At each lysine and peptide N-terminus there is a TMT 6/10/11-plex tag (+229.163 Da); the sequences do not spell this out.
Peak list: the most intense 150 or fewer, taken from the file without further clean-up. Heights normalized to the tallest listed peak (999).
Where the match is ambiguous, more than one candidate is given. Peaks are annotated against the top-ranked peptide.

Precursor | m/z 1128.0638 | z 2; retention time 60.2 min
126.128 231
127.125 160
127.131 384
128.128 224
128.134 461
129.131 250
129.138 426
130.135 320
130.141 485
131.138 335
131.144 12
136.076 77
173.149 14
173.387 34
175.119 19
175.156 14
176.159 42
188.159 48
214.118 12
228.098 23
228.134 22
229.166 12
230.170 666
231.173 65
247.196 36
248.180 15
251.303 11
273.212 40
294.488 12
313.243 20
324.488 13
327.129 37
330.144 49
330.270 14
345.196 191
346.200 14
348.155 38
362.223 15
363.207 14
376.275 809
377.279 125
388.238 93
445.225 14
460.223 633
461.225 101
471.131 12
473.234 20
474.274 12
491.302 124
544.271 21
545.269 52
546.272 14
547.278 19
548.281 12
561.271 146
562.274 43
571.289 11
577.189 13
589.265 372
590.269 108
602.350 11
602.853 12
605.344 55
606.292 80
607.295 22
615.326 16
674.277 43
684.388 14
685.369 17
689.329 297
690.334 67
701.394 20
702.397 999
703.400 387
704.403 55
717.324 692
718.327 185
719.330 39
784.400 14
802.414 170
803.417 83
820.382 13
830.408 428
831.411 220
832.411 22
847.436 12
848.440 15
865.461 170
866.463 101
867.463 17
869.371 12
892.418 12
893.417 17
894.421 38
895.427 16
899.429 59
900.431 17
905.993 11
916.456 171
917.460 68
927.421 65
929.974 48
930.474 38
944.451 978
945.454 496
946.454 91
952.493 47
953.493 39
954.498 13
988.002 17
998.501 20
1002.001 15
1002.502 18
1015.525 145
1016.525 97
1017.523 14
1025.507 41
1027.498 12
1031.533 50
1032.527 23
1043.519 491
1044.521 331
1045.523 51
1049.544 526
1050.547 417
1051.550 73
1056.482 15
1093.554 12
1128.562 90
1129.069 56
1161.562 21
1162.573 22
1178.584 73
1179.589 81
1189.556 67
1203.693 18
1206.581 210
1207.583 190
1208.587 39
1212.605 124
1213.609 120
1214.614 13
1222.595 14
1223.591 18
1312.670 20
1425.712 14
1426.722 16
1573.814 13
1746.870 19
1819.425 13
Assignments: y1 +K at 376.28, y2 +D at 491.30, y3 +N at 605.34, y4 +P at 702.40, y5 +Y at 865.46, y6 +S at 952.49, y7 +P at 1049.54, y8 +Y at 1212.61, y10 +NV at 1425.71, b1 +D at 345.20, b2 +D at 460.22, b3 +E at 589.27, b4 +Q at 717.32, b5 +L at 830.41, b6 +N at 944.45, b7 +V at 1043.52, b8 +Y at 1206.58, y2-NH3 at 474.27, y4-H2O at 684.39, y4-NH3 at 685.37, y5-NH3 at 848.44, y7-H2O at 1031.53, b6-NH3 at 927.42, b7-H2O at 1025.51, b8-NH3 at 1189.56, a3 at 561.27, a4 at 689.33, a5 at 802.41, a6 at 916.46, a7 at 1015.53, a8 at 1178.58, internal-NV at 214.12, internal-LN at 228.13, internal-PND at 327.13, internal-YPS-H2O at 330.14, internal-YPS at 348.16, internal-PSYPND at 674.28, Imm-Y at 136.08, whole tag at 230.17, reporter at 126.13, reporter at 127.13, reporter at 127.13, reporter at 128.13, reporter at 128.13, reporter at 129.13, reporter at 129.14, reporter at 130.14, reporter at 130.14, reporter at 131.14, reporter at 131.14, whole tag+i at 231.17, b1+i at 346.20, y1+i at 377.28, b2+i at 461.23, a3+i at 562.27, b3+i at 590.27, a4+i at 690.33, y4+i at 703.40, y4+2i at 704.40, b4+i at 718.33, b4+2i at 719.33, a5+i at 803.42, b5+i at 831.41, b5+2i at 832.41, y5+i at 866.46, y5+2i at 867.46, a6+i at 917.46, b6+i at 945.45, b6+2i at 946.45, y6+i at 953.49, y6+2i at 954.50, a7+i at 1016.53, a7+2i at 1017.52, b7+i at 1044.52, b7+2i at 1045.52, y7+i at 1050.55, y7+2i at 1051.55, a8+i at 1179.59, b8+i at 1207.58, b8+2i at 1208.59, y8+i at 1213.61, y8+2i at 1214.61, y10+i at 1426.72
Interpretation: DDEQLNVYPSYPNDK 0.99
PTMs: only the fixed ones
Formula: C94[13C]8H153N21[15N]2O34
Cleavages seen: 14 of 14
Taxon: Drosophila melanogaster

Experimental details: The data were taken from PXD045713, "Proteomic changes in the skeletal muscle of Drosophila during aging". Species of origin: Drosophila melanogaster. Sample conditions: run type: fraction series; strain: w1118; material: thorax (skeletal muscle), male; mixed conditions: age 1 week and 8 weeks; fraction: 1. The digestion used trypsin. The spectra come from Orbitrap Fusion, and fragmentation was by HCD.